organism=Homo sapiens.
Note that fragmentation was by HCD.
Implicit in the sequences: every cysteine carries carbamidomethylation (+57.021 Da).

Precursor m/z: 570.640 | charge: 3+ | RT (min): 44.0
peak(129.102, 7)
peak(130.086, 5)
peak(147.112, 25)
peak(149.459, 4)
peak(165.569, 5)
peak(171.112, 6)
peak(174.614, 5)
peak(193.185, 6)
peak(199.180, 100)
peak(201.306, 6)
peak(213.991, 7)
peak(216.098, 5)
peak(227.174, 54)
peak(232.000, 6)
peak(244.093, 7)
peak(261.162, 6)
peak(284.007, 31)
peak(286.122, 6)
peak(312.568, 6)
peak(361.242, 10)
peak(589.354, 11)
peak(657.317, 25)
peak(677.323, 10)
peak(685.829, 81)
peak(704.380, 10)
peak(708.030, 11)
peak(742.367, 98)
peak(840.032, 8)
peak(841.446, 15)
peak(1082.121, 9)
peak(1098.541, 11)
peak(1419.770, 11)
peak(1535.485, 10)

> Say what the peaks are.
147.112: y1, 361.242: y3, 589.354: y5, 704.380: y6, 841.446: y7, 1098.541: y10, 657.317: y12 2+, 685.829: y13 2+, 742.367: y14 2+, 227.174: b2, 129.102: y1-H2O, 130.086: y1-NH3, 199.180: a2, 171.112: internal LG, 216.098: internal SQ, 244.093: internal QD

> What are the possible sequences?
LLLGSQDAAHDLDTLK (prob. 0.99)

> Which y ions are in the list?
y1, y3, y5, y6, y7, y10, y12, y13 and y14.

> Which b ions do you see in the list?
b2.

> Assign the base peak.
The ion a2 accounts for m/z 199.180: the first 2 residues (LL), charge 1+, minus CO.

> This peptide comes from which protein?
Dual specificity protein phosphatase 19 (DUSP19, Q8WTR2), residues 73 to 88.